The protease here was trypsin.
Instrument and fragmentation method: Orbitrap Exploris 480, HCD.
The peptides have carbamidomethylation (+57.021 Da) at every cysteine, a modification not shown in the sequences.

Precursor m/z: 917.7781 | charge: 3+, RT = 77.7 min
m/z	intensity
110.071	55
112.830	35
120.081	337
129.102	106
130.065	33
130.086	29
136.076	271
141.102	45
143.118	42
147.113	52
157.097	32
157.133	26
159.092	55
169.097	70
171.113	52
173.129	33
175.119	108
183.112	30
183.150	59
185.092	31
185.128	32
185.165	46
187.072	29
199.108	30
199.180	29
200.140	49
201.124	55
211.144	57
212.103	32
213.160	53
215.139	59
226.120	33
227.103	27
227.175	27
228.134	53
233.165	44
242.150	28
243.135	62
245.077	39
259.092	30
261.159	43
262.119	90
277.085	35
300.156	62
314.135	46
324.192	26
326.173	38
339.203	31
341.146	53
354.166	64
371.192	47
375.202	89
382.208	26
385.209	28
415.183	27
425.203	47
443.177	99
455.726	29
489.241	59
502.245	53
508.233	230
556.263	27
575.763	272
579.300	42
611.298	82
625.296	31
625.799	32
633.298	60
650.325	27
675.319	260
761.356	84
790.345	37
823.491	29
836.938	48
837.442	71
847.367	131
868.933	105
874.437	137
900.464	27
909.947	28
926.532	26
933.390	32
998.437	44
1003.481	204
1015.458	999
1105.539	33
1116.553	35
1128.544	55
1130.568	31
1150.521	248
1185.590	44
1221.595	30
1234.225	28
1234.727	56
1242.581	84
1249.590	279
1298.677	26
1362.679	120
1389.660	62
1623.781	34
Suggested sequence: (pyro)-QELASHQLEMVLFNLPAGDWGAGER
Estimated confidence: secure, 99%
Other possibilities: none found
Modified residues: cyclisation to pyroglutamate on the N-terminus; Formula: C122H183N33O38S; Precursor error: +0.1 ppm; Matched intensity: 66%; Bond coverage: 13 of 24; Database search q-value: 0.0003; Neutral mass: 2750.312 Da; Order not fixed by the main ion series: Q1-L3, S5-M10, P16-A17, G21-E24
Marked peaks: [(175.12, "y1"), (489.24, "y5"), (675.32, "y6"), (790.35, "y7"), (847.37, "y8"), (1015.46, "y10"), (508.23, "y10^2"), (1128.54, "y11"), (1242.58, "y12"), (1389.66, "y13"), (354.17, "b3"), (425.20, "b4"), (1150.52, "b10"), (575.76, "b10^2"), (1249.59, "b11"), (625.30, "b11^2"), (1362.68, "b12"), (1623.78, "b14"), (868.93, "b15^2"), (415.18, "y8-H2O^2"), (998.44, "y10-NH3"), (556.26, "y11-NH3^2"), (326.17, "a3"), (1221.60, "a11"), (141.10, "internal-PA-CO"), (157.13, "internal-LA-CO"), (169.10, "internal-PA"), (183.15, "internal-LP-CO"), (185.13, "internal-LA"), (185.17, "internal-VL-CO"), (187.07, "internal-GE"), (200.14, "internal-NL-CO"), (211.14, "internal-LP"), (213.16, "internal-VL"), (215.14, "internal-EL-CO"), (226.12, "internal-PAG"), (228.13, "internal-NL"), (233.17, "internal-LF-CO"), (242.15, "internal-QL"), (243.14, "internal-EL"), (261.16, "internal-LF"), (262.12, "internal-FN"), (339.20, "internal-LPAG"), (341.15, "internal-PAGD"), (371.19, "internal-QLE"), (375.20, "internal-LFN"), (110.07, "Imm-H"), (120.08, "Imm-F"), (159.09, "Imm-W"), (625.80, "b11^2+i")]